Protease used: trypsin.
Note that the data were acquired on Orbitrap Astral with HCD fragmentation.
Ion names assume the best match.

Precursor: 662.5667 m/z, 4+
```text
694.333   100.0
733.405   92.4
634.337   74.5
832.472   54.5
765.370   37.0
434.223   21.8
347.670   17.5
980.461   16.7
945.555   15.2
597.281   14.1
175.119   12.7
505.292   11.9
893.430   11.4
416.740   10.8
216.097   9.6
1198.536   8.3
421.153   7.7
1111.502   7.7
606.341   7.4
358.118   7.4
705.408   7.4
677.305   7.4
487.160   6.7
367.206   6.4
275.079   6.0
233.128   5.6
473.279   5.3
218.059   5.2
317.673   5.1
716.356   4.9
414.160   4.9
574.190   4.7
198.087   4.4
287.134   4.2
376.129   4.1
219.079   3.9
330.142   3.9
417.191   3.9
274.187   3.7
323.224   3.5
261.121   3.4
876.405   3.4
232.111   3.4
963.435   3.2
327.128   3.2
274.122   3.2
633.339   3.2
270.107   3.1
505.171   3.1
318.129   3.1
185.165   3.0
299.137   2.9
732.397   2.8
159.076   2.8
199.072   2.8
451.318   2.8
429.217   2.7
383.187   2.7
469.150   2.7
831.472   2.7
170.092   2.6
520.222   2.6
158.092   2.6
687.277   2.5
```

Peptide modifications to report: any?
Yes. Modification list: a TMTpro tag on the N-terminus, carbamidomethylation on C7 and carbamidomethylation on C19.

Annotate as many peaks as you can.
* 175.119 = y1
* 274.187 = y2
* 597.281 = y4
* 694.333 = y5
* 347.670 = y5(2+)
* 765.370 = y6
* 383.187 = y6(2+)
* 893.430 = y7
* 980.461 = y8
* 1111.502 = y9
* 1198.536 = y10
* 505.292 = b2
* 634.337 = b3
* 733.405 = b4
* 832.472 = b5
* 945.555 = b6
* 158.092 = y1-NH3
* 417.191 = y3-NH3
* 677.305 = y5-NH3
* 876.405 = y7-NH3
* 963.435 = y8-NH3
* 606.341 = a3
* 705.408 = a4
* 159.076 = internal-GT
* 198.087 = internal-SQ-H2O
* 216.097 = internal-SQ
* 218.059 = internal-C(cam)G
* 219.079 = internal-SM
* 233.128 = internal-PY-CO
* 261.121 = internal-PY
* 274.122 = internal-LC(cam)
* 275.079 = internal-C(cam)GG
* 287.134 = internal-SQA
* 318.129 = internal-TES
* 376.129 = internal-C(cam)GGT
* 421.153 = internal-PYC(cam)
* 520.222 = internal-PYC(cam)V

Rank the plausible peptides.
(tmtpro)-EAEVVLC(cam)GGTESMSQAPYC(cam)VR
ID confidence: 99%

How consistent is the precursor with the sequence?
Calculated m/z 662.5676 implies an error of -1.3 ppm.